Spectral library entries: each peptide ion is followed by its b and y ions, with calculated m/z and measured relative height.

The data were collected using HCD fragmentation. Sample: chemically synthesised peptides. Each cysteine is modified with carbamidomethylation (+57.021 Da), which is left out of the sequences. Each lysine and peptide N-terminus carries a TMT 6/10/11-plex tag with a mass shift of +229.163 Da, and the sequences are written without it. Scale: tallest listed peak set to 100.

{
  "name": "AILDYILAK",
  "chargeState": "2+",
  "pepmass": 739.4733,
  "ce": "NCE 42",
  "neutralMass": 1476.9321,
  "peaks": [[1177.74,2,"y(8)"],[1102.67,2,"b(8)"],[1064.66,4,"y(7)"],[1031.63,6,"b(7)"],[951.57,6,"y(6)"],[918.55,13,"b(6)"],[836.54,11,"y(5)"],[805.47,27,"b(5)"],[673.48,9,"y(4)"],[642.40,70,"b(4)"],[560.40,28,"y(3)"],[527.38,15,"b(3)"],[447.31,37,"y(2)"],[414.29,53,"b(2)"],[376.28,42,"y(1)"],[301.21,100,"b(1)"]]
}

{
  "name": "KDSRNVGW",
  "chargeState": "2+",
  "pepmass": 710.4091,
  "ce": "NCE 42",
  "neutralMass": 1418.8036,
  "peaks": [[833.39,7,"y(7)"],[789.49,3,"b(3)"],[718.36,100,"y(6)"],[702.46,61,"b(2)"],[631.33,7,"y(5)"],[608.36,7,"b(7)²⁺"],[587.43,14,"b(1)"],[579.85,4,"b(6)²⁺"],[530.32,12,"b(5)²⁺"],[475.23,1,"y(4)"],[473.30,18,"b(4)²⁺"],[361.19,1,"y(3)"],[262.12,12,"y(2)"],[205.10,7,"y(1)"]]
}

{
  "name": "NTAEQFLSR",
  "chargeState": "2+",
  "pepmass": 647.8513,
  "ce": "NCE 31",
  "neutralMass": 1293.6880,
  "peaks": [[1120.58,27,"b(8)"],[1033.55,27,"b(7)"],[951.49,40,"y(8)"],[920.47,80,"b(6)"],[850.44,27,"y(7)"],[779.40,13,"y(6)"],[773.40,100,"b(5)"],[650.36,47,"y(5)"],[645.34,67,"b(4)"],[522.30,7,"y(4)"],[516.30,27,"b(3)"],[445.26,20,"b(2)"],[344.21,27,"b(1)"],[262.15,7,"y(2)"],[175.12,53,"y(1)"]]
}

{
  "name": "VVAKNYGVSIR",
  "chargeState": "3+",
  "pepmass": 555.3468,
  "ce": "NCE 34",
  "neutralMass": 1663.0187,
  "peaks": [[808.43,11,"y(7)"],[745.46,30,"b(10)²⁺"],[694.39,6,"y(6)"],[688.92,100,"b(9)²⁺"],[668.40,78,"y(10)²⁺"],[645.40,67,"b(8)²⁺"],[618.87,29,"y(9)²⁺"],[595.87,61,"b(7)²⁺"],[583.35,7,"y(8)²⁺"],[567.36,25,"b(6)²⁺"],[531.32,15,"y(5)"],[499.34,5,"b(3)"],[485.83,31,"b(5)²⁺"],[428.80,21,"b(4)²⁺"],[428.31,13,"b(2)"],[375.24,6,"y(3)"],[329.24,30,"b(1)"],[288.20,6,"y(2)"],[175.12,81,"y(1)"]]
}

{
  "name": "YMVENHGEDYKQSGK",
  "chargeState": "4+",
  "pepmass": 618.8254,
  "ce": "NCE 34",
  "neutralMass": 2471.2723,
  "peaks": [[1003.49,1,"b(6)"],[925.48,2,"y(12)²⁺"],[866.43,31,"b(5)"],[860.95,3,"y(11)²⁺"],[803.93,7,"y(10)²⁺"],[752.39,22,"b(4)"],[735.40,100,"y(9)²⁺"],[706.89,24,"y(8)²⁺"],[694.02,2,"y(14)³⁺"],[680.67,2,"b(13)³⁺"],[652.79,14,"b(9)²⁺"],[651.66,3,"b(12)³⁺"],[650.34,1,"y(13)³⁺"],[648.39,8,"y(4)"],[642.37,23,"y(7)²⁺"],[623.34,12,"b(3)"],[617.32,3,"y(12)³⁺"],[608.97,6,"b(11)³⁺"],[595.28,9,"b(8)²⁺"],[584.86,34,"y(6)²⁺"],[574.31,14,"y(11)³⁺"],[536.29,22,"y(10)³⁺"],[530.76,11,"b(7)²⁺"],[524.27,10,"b(2)"],[520.33,11,"y(3)"],[503.33,10,"y(5)²⁺"],[502.25,16,"b(6)²⁺"],[433.30,7,"y(2)"],[393.23,4,"b(1)"],[376.28,5,"y(1)"]]
}

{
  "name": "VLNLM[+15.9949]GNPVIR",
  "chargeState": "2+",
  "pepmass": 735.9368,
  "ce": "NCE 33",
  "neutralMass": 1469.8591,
  "peaks": [[1183.67,6,"b(9)"],[1142.64,20,"y(10)"],[1029.55,12,"y(9)"],[987.55,31,"b(7)"],[816.49,8,"b(5)"],[802.42,9,"y(7)"],[655.39,23,"y(6)"],[556.37,35,"b(3)"],[484.32,18,"y(4)"],[442.32,51,"b(2)"],[329.24,100,"b(1)"],[288.20,13,"y(2)"],[175.12,61,"y(1)"]]
}

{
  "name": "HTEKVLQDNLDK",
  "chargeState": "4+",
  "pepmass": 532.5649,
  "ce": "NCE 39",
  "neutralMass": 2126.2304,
  "peaks": [[833.46,4,"y(5)"],[762.43,22,"b(9)²⁺"],[718.43,5,"y(4)"],[705.41,28,"b(8)²⁺"],[647.90,13,"b(7)²⁺"],[604.39,16,"y(3)"],[583.87,47,"b(6)²⁺"],[546.32,3,"b(10)³⁺"],[527.33,78,"b(5)²⁺"],[508.62,2,"b(9)³⁺"],[491.30,100,"y(2)"],[477.79,66,"b(4)²⁺"],[470.61,12,"b(8)³⁺"],[468.28,3,"b(2)"],[432.27,7,"b(7)³⁺"],[389.58,10,"b(6)³⁺"],[376.28,88,"y(1)"],[367.23,15,"b(1)"],[351.89,53,"b(5)³⁺"],[318.86,47,"b(4)³⁺"],[302.70,1,"y(3)²⁺"],[299.16,13,"b(3)²⁺"],[234.64,3,"b(2)²⁺"],[184.12,2,"b(1)²⁺"]]
}

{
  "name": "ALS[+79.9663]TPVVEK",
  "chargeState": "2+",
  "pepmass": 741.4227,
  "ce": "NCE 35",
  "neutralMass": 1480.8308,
  "peaks": [[1106.57,2,"b(8)"],[1068.55,2,"y(7)"],[901.56,29,"y(6)"],[878.46,2,"b(6)"],[800.51,89,"y(5)"],[703.46,6,"y(4)"],[682.34,2,"b(4)"],[604.39,41,"y(3)"],[505.32,54,"y(2)"],[414.29,63,"b(2)"],[400.76,2,"y(5)²⁺"],[376.28,85,"y(1)"],[301.21,100,"b(1)"]]
}